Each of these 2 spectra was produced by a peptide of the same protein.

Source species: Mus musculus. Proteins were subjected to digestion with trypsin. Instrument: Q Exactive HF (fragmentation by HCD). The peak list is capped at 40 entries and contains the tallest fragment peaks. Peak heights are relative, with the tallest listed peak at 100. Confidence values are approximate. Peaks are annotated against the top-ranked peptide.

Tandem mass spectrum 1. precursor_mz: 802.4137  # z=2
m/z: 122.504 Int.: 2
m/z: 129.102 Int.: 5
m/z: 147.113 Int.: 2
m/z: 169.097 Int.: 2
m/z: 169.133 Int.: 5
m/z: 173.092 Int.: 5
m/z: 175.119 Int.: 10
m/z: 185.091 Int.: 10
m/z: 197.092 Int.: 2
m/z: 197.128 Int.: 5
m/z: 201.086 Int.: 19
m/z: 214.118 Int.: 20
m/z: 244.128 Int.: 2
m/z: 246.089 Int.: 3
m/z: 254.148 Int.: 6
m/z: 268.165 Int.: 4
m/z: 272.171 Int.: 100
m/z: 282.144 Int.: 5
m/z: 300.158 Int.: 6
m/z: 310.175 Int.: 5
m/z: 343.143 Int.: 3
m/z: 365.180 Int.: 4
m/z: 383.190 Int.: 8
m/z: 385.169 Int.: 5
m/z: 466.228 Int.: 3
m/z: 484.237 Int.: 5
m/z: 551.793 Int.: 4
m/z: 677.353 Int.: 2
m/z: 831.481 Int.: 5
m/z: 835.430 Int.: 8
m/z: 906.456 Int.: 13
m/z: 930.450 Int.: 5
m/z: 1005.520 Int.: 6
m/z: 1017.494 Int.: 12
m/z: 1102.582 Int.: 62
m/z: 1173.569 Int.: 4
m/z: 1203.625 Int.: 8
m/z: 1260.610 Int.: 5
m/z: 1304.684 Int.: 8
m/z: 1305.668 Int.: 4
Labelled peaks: 175.119 is y1+ +R, 677.353 is y6+, 835.430 is y8+ +SA, 906.456 is y9+ +A, 1005.520 is y10+ +V, 1102.582 is y11+ +P, 551.793 is y11++, 1203.625 is y12+ +T, 1304.684 is y13+ +T, 201.086 is b2+ +EA, 300.158 is b3+ +V, 282.144 is b3-H2O+, 383.190 is b4-H2O+, 484.237 is b5-H2O+, 173.092 is a2+, 169.133 is int(PV-CO), 197.128 is int(PV), 268.165 is int(PVA)
Suggested sequence: EAVTTPVASATQSVSR, 0.99

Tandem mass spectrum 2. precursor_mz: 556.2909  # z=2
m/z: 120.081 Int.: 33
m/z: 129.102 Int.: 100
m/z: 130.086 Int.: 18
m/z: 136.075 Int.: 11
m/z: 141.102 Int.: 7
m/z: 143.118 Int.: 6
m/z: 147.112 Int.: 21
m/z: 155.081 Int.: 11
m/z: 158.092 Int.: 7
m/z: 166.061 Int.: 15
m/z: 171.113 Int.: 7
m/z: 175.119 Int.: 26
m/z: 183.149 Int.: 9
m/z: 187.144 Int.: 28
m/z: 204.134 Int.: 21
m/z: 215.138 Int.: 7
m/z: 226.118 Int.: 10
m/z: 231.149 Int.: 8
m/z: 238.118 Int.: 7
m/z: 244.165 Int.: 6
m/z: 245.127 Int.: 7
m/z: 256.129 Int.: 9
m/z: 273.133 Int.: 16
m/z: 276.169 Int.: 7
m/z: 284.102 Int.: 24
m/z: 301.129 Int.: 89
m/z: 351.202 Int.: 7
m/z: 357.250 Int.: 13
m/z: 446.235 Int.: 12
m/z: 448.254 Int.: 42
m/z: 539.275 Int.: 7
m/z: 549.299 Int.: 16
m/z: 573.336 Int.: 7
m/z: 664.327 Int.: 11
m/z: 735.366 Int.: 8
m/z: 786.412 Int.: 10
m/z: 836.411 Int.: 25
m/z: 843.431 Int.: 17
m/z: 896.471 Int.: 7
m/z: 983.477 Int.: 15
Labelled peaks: 147.112 is y1+ +K, 204.134 is y2+ +G, 351.202 is y3+ +F, 549.299 is y5+ +TP, 735.366 is y7+ +AD, 836.411 is y8+ +T, 983.477 is y9+ +F, 276.169 is b2+ +KF, 448.254 is b4+ +TA, 664.327 is b6+ +DT, 129.102 is y1-H2O+, 130.086 is y1-NH3+, 120.081 is immonium F
Suggested sequence: KFTADTPFGK, 0.99

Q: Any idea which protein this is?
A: Retinoblastoma-like protein 1 (Rbl1, Q64701).

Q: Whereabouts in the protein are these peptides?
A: KFTADTPFGK (335-344), EAVTTPVASATQSVSR (381-396).

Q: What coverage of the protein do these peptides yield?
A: 26 of 1063 residues (2%).